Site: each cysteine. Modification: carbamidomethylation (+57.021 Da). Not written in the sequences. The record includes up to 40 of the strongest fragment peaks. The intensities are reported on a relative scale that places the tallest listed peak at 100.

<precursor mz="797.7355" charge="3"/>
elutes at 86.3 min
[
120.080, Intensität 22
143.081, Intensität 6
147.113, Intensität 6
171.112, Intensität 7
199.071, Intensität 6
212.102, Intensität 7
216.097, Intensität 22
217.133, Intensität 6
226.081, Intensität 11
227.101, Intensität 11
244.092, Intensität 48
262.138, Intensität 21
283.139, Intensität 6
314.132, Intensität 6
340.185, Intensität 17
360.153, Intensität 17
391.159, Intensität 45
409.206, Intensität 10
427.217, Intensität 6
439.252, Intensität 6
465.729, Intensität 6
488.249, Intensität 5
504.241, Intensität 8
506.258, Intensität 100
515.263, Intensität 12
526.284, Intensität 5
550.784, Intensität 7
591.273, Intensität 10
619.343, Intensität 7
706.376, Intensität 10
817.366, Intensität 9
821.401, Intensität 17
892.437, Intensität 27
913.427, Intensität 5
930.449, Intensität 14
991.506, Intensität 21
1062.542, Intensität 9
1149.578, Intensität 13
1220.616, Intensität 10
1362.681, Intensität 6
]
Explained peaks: 120.080 = F immonium, 143.081 = int AA, 147.113 = y1, 171.112 = int VA, 216.097 = a2, 226.081 = b2-H2O, 227.101 = int PE, 244.092 = b2, 262.138 = y2, 314.132 = int SPE, 340.185 = int PEL, 360.153 = int PFD, 391.159 = b3, 409.206 = y3, 427.217 = int LSPE, 439.252 = int PELV, 488.249 = y4-H2O, 504.241 = b4, 506.258 = y4, 591.273 = b5, 619.343 = y5, 706.376 = y6, 817.366 = b7, 821.401 = y7, 892.437 = y8, 913.427 = b8-NH3, 930.449 = b8, 991.506 = y9, 1062.542 = y10, 1149.578 = y11, 1220.616 = y12, 1362.681 = y14
Peptide: NEFLSPELVAAASAVADSLPFDK (confidence 99%)
Mods: none
Elemental formula: C108H167N25O36
Error: -6.6 ppm
Share of listed intensity explained: 90%
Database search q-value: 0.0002
From protein: Small ribosomal subunit protein mS31 (Mrps31, Q61733)
Protein positions: 137-159
Protein's organism: Mus musculus
Measured neutral mass: 2390.185 Da
Order not shown by the fragments: N1-E2, P6-E7

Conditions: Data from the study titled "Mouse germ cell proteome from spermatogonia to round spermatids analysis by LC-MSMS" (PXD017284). The sample was taken from Mus musculus. Sample details: material: male germ cells; fraction: fraction 3. Digestion was done with trypsin. Recorded with HCD fragmentation (instrument: Q Exactive HF).